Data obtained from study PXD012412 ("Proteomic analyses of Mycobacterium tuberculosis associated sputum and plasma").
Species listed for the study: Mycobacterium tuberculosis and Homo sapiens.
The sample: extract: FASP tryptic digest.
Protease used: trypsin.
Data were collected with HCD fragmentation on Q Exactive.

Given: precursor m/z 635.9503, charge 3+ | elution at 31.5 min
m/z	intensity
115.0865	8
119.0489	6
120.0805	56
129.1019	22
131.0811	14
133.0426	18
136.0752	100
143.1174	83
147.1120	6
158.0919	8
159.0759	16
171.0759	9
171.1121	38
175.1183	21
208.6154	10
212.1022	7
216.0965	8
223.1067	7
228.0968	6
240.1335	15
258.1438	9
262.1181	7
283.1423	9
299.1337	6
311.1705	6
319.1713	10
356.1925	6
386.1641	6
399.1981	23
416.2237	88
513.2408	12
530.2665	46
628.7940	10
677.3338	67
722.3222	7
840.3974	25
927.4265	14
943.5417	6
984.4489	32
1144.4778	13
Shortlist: {"AVSAGTSSTC[+57.0215]GSYFNPGSR": "99%"}
Formula: C78H120N24O30S; Theoretical neutral mass: 1904.8323 Da; Mass error: -1.7 ppm; Bond coverage: 11 of 18; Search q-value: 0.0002; Neutral mass: 1904.829 Da; Residues the ladder does not order: A1-V2, A4-T9, G17-S18
Identified fragments:
m/z 175.12: y1+
m/z 319.17: y3+
m/z 416.22: y4+
m/z 208.62: y4++
m/z 530.27: y5+
m/z 677.33: y6+
m/z 840.40: y7+
m/z 927.43: y8+
m/z 984.45: y9+
m/z 1144.48: y10+
m/z 171.11: b2+
m/z 258.14: b3+
m/z 158.09: y1-NH3+
m/z 399.20: y4-NH3+
m/z 513.24: y5-NH3+
m/z 240.13: b3-H2O+
m/z 311.17: b4-H2O+
m/z 143.12: a2+
m/z 131.08: int SA-CO
m/z 159.08: int SA
m/z 212.10: int NP
m/z 216.10: int SAG
m/z 262.12: int FN
m/z 120.08: F immonium
m/z 133.04: C(cam) immonium
m/z 136.08: Y immonium